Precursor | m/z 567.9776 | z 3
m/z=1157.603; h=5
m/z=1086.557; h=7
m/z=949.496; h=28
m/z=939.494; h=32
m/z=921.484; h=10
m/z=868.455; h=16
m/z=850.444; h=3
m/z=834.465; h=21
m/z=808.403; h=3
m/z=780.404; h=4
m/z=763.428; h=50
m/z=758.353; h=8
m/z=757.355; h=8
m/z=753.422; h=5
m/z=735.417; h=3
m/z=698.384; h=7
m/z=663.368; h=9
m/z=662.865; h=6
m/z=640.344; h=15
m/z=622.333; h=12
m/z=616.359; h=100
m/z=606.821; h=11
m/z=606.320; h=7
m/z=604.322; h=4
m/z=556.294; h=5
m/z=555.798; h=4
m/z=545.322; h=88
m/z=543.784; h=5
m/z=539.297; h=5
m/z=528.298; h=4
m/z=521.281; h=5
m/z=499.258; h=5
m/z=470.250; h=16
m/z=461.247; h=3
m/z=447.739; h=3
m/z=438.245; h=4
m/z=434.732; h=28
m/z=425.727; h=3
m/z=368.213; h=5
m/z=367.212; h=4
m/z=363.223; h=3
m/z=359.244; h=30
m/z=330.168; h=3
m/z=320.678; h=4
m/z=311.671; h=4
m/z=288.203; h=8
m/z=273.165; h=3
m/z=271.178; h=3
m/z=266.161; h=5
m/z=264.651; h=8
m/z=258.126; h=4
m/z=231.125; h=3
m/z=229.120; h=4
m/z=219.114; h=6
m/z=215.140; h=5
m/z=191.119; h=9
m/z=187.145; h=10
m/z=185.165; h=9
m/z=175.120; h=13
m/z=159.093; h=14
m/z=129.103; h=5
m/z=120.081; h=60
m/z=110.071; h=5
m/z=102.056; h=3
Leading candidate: KHTATTLDAFAWALR
Confidence: high
Modifications: none
Elemental formula: C78H120N22O21
Monoisotopic mass: 1700.8998 Da
Precursor error: +6.5 ppm
Backbone bonds with an ion: 13 of 14
Protein: Glutamine--fructose-6-phosphate aminotransferase [isomerizing] (glmS, Q726F2)
Location: 139-153
Species: Nitratidesulfovibrio vulgaris
Neutral mass: 1700.911 Da
Order not shown by the fragments: K1-H2
Annotated peaks:
110.071: Imm-H
120.081: Imm-F
159.093: Imm-W
175.120: y1
187.145: TL-CO internal
191.119: AF-CO internal
215.140: TL internal
219.114: AF internal
229.120: LD internal
258.126: AW internal
264.651: y4-NH3++
266.161: b2
271.178: y2-NH3
273.165: y4++
288.203: y2
311.671: b6-H2O++
320.678: b6++
330.168: TLD internal
359.244: y3
367.212: b3
368.213: b7-H2O++
425.727: b8-H2O++
434.732: b8++
438.245: b4
461.247: b9-H2O++
470.250: b9++
521.281: b5-H2O
528.298: y4-NH3
539.297: b5
543.784: b10++
545.322: y4
616.359: y5
622.333: b6-H2O
640.344: b6
735.417: b7-H2O
753.422: b7
763.428: y6
834.465: y7
850.444: b8-H2O
868.455: b8
921.484: b9-H2O
939.494: b9
949.496: y8
1086.557: b10
1157.603: b11

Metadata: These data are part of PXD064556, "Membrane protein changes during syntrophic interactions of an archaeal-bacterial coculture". The study covers Nitratidesulfovibrio vulgaris str. Hildenborough and Methanococcus maripaludis S2. The study examines how membrane proteins change when the methanogenic archaeon Methanococcus maripaludis grows in syntrophic coculture with the bacterium Desulfovibrio vulgaris. Monocultures of each partner and cocultures were grown anaerobically in CCMA medium to stationary phase, in 5 biological replicates each, and analysed by label-free proteomics. Sample conditions: material: whole cells; medium: CCMA medium, anaerobic, 37 °C; time: stationary phase. Digest: trypsin. Acquisition details: instrument Orbitrap Exploris 480, fragmentation HCD.